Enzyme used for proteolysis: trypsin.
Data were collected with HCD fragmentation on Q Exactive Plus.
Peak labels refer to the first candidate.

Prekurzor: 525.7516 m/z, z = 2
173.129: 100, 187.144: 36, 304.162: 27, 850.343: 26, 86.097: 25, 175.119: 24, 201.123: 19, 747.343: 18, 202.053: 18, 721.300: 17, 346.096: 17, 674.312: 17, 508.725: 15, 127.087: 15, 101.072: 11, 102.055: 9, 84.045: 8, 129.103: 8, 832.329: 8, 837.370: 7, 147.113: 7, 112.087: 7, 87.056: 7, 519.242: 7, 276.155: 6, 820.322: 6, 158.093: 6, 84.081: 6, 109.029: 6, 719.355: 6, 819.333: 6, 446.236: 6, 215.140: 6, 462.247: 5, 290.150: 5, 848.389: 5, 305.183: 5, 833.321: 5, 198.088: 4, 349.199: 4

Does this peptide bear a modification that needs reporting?
Yes, the peptide is modified: carbamidomethylation on the N-terminus.

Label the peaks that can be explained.
y1 175.119
y2 304.162
y6 674.312
y7 837.370
b6 747.343
y1-17 158.093
a2 349.199
imm. E-18 84.045
imm. E 102.055
imm. R-17 112.087

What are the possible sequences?
(cam)-RYPSGEER (prob. 0.85)

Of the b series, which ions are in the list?
b6.

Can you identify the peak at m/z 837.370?
The annotation at m/z 837.370 is y7, which stands for the last 7 residues (YPSGEER), charge 1+.

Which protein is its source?
NADH dehydrogenase [ubiquinone] iron-sulfur protein 8, mitochondrial (Ndufs8, Q8K3J1), residues 105 to 112.

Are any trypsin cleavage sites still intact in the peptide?
Number missed: 1, directly after R1.